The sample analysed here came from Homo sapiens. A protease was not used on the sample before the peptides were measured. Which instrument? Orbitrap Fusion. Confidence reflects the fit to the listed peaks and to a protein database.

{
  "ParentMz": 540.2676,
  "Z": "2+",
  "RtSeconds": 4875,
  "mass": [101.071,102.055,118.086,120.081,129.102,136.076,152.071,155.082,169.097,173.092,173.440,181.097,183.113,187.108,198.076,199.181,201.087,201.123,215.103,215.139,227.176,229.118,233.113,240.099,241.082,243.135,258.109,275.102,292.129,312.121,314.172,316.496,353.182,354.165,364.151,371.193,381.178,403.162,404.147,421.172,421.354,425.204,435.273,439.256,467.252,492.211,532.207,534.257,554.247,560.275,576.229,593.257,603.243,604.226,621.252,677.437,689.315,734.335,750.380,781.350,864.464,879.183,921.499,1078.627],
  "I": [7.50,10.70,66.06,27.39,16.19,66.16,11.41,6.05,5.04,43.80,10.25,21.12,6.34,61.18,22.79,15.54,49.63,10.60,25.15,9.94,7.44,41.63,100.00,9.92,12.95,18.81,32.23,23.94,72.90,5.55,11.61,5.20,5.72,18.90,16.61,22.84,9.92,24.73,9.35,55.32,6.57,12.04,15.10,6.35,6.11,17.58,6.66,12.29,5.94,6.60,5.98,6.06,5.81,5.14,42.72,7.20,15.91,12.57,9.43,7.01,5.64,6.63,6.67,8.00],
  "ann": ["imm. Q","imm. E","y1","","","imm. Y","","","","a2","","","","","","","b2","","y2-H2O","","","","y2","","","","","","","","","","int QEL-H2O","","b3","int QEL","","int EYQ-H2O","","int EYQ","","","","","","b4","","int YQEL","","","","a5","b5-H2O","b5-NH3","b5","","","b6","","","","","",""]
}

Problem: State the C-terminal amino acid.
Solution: Valine (V).

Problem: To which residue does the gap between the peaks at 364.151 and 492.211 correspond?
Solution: The residue matching the gap of 128.060 is glutamine (Q), residue mass 128.059.

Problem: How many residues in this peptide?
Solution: 9 residues.

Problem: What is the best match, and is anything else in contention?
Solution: AEYQELLDV
Certainty: near certain
Alternative assignments: none

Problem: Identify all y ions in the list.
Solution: y1 and y2.

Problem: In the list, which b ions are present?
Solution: b2, b3, b4, b5 and b6.

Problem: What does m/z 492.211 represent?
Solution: mz=492.211; ion=b4; description=the first 4 residues (AEYQ), charge 1+

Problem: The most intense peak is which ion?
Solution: m/z 233.113 corresponds to y2, i.e. the last 2 residues (DV), charge 1+.